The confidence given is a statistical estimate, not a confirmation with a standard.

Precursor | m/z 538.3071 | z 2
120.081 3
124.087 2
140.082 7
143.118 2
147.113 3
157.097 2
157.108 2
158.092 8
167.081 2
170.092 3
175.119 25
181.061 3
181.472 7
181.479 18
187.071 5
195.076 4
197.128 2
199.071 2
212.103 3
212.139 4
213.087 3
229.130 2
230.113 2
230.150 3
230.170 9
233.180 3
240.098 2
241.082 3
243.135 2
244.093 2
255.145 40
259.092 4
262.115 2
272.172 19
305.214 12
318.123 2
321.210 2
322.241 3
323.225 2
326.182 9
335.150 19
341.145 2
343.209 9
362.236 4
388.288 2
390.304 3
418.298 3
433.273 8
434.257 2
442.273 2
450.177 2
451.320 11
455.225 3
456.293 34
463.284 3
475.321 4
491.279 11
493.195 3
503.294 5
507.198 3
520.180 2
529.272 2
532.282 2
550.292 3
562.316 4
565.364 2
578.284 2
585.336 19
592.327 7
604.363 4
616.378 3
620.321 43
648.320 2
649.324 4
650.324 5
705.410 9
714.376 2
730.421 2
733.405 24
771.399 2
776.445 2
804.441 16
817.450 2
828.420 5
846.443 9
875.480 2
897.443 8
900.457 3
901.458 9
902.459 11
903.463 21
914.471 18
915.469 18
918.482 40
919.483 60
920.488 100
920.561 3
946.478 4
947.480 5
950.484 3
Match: [TMTpro]-GEELAPR (0.99)
Mods: a TMTpro tag on the N-terminus
Chemical formula: C40[13C]7H79N11[15N]2O15
Precursor error: +0.2 ppm
Matched intensity: 35%
Bond coverage: 6 of 6
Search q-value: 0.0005
Precursor neutral mass: 1074.600 Da
Order not fixed by the main ion series: none
Interpreted peaks:
157.108 y1-H2O
158.092 y1-NH3
175.119 y1
255.145 y2-NH3
272.172 y2
305.214 cleaved tag
326.182 y3-NH3
343.209 y3
362.236 b1
456.293 y4
463.284 a2
491.279 b2
585.336 y5
592.327 a3
620.321 b3
705.410 a4
714.376 y6
733.405 b4
776.445 a5
804.441 b5

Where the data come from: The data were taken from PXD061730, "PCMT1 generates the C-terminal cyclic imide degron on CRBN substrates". Species listed for the study: Homo sapiens and Mus musculus. Recorded for this sample: run type: fraction series; material: hippocampus; tmt channels: wild type and Crbn knockout mice (4 each); fraction: 7. Peptides were generated by digestion with trypsin. Mass spectrometer Orbitrap Eclipse, fragmentation HCD.